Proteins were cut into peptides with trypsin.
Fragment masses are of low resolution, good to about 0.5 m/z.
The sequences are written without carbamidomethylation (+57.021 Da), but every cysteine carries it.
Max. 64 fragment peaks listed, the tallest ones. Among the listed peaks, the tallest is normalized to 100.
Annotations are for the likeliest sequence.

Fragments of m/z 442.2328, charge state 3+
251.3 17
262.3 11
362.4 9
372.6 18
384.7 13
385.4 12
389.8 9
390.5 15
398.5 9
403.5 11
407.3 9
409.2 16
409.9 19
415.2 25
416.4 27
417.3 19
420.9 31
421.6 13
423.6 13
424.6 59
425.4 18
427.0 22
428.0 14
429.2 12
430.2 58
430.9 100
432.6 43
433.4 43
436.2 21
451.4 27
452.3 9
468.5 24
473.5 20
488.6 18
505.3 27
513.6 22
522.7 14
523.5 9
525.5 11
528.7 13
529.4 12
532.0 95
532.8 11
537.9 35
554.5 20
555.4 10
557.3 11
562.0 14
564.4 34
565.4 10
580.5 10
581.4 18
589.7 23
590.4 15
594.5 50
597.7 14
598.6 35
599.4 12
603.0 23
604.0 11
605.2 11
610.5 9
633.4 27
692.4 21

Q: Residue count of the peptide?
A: Residue count: 11.

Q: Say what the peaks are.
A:
505.3 y(4)
633.4 y(5) +K
473.5 y(8)++ +ALQ
537.9 y(9)++ +E
594.5 y(10)++ +L
451.4 b(4)
564.4 b(5) +L
692.4 b(6) +Q
468.5 b(8)++ +KD
525.5 b(9)++ +N
452.3 b(4) 13C
565.4 b(5) 13C

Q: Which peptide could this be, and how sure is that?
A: HLEALQKDNEK
Chance of being right: 0.99

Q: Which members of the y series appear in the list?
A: y4, y5, y8, y9 and y10.

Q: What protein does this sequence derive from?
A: ODAD1 central coiled coil region domain-containing protein (CGI_10021888, K1PIB2), residues 334 to 344 (other genes whose proteins hold it: 1).

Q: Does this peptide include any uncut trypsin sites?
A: 1, on the C-terminal side of K7.